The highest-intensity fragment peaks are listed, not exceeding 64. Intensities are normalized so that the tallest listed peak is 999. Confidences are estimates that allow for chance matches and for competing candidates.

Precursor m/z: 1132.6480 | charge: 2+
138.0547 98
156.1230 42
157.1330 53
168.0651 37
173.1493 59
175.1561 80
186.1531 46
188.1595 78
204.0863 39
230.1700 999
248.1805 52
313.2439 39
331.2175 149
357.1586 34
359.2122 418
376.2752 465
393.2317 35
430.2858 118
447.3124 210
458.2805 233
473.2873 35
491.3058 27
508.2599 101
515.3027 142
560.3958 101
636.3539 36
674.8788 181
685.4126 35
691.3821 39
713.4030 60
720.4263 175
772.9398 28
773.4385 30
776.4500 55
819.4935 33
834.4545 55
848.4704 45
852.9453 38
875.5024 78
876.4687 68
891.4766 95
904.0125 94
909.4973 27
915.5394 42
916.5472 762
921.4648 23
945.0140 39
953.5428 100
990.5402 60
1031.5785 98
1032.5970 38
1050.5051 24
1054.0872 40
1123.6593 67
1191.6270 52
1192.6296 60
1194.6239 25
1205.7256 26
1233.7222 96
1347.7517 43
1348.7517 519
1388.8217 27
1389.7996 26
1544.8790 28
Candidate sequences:
- [TMT6plex]-EVGPTYK[TMT6plex]DPVC[Carbamidomethyl]LAK[TMT6plex] (very high, 99%)
Modifications: a TMT 6/10/11-plex tag on the N-terminus, a TMT 6/10/11-plex tag on K7, carbamidomethylation on C11 and a TMT 6/10/11-plex tag on K14
Molecular formula: C94[13C]12H173N20[15N]3O28S
Bonds covered: 12 of 13
Observed mass: 2263.281 Da
Stretches of unproven order: P4-T5
Labelled peaks:
ion	m/z
y1	376.2752
y2	447.3124
y3	560.3958
y4	720.4263
y5	819.4935
y6	916.5472
y7	1031.5785
y8	1388.8217
y9^2	776.4500
y11^2	875.5024
y12^2	904.0125
y13^2	953.5428
b1	359.2122
b2	458.2805
b3	515.3027
b5	713.4030
b6	876.4687
b7	1233.7222
b8	1348.7517
b8^2	674.8788
b10	1544.8790
b10^2	772.9398
b12^2	909.4973
b13^2	945.0140
a1	331.2175
a2	430.2858
a6	848.4704
a7	1205.7256
internal PVC[Carbamidomethyl]	357.1586
internal YK[TMT6plex]D	636.3539
internal PTYK[TMT6plex]D	834.4545
tag ion	230.1700
b10^2 M+1	773.4385

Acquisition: Sampled organism(s): Bos taurus. Sample details: material: serum. Cleaved with trypsin. The experiment used Q Exactive as its mass spectrometer.